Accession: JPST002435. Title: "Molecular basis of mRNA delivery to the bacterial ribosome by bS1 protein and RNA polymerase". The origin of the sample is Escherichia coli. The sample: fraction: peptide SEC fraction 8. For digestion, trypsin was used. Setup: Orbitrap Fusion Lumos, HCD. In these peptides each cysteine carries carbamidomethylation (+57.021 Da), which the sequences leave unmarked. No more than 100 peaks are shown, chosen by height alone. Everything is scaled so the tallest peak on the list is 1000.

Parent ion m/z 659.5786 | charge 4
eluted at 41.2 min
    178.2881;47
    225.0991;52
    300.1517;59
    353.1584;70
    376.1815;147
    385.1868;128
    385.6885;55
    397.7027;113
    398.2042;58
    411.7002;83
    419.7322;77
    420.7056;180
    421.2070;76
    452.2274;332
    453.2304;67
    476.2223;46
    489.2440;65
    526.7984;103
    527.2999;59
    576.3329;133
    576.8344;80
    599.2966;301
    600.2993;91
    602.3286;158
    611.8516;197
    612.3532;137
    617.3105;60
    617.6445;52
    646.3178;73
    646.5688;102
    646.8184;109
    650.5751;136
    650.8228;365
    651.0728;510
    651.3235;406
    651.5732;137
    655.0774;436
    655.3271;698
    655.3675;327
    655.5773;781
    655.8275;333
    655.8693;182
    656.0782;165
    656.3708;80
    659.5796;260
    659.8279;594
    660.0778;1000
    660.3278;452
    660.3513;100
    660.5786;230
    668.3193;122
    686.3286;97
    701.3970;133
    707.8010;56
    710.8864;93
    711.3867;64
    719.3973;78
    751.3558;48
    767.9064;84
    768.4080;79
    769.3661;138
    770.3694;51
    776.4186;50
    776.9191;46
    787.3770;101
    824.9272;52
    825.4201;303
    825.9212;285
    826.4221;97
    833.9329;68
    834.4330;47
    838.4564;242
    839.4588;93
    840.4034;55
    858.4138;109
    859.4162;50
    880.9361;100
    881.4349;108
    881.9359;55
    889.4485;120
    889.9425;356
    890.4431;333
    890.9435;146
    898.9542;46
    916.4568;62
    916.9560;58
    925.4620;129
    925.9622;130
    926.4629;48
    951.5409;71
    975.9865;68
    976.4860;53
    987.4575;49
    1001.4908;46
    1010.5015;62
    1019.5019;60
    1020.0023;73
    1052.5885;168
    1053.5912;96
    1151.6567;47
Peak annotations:
ion	m/z
b2	225.10
b5++	300.15
b3	353.16
b7-H2O++	385.19
b7-H2O++ iso1	385.69
y7++	419.73
b8-H2O++	420.71
b8-H2O++ iso1	421.21
b4	452.23
b4 iso1	453.23
y4	489.24
y9++	526.80
y9++ iso1	527.30
y10++	576.33
y10++ iso1	576.83
b5	599.30
b5 iso1	600.30
y5	602.33
y11++	611.85
y11++ iso1	612.35
precursor-H2O++++	655.08
precursor-NH3++++	655.33
y12++	655.37
precursor-NH3++++ iso1	655.58
precursor-NH3++++ iso2	655.83
y12++ iso1	655.87
precursor-NH3++++ iso3	656.08
y12++ iso2	656.37
precursor++++	659.58
precursor++++ iso1	659.83
precursor++++ iso2	660.08
precursor++++ iso3	660.33
b6-H2O	668.32
b6	686.33
y6	701.40
y13-NH3++	710.89
y13-NH3++ iso1	711.39
y13++	719.40
y14-NH3++	767.91
y14-NH3++ iso1	768.41
b7-H2O	769.37
b7-H2O iso1	770.37
y14++	776.42
y14++ iso1	776.92
b7	787.38
y15++	824.93
y7	838.46
y7 iso1	839.46
b8-H2O	840.40
b8	858.41
b8 iso1	859.42
y16-NH3++	880.94
y16-NH3++ iso1	881.43
y16-NH3++ iso2	881.94
y16++	889.45
y17-NH3++	916.46
y17-NH3++ iso1	916.96
y8	951.54
b9	987.46
y19-NH3++	1010.50
y9	1052.59
y9 iso1	1053.59
y10	1151.66
ID: HSQVFSTAED[Dehydrated]NQSAVTIHVLQGER 80%; alternatively HSQVFSTAE[Dehydrated]DNQSAVTIHVLQGER 5%
The fragments leave the site open.
From protein: Chaperone protein DnaK (dnaK, P0A6Z0); Location: 422-445; Taxon: Escherichia coli; Measured neutral mass: 2634.285 Da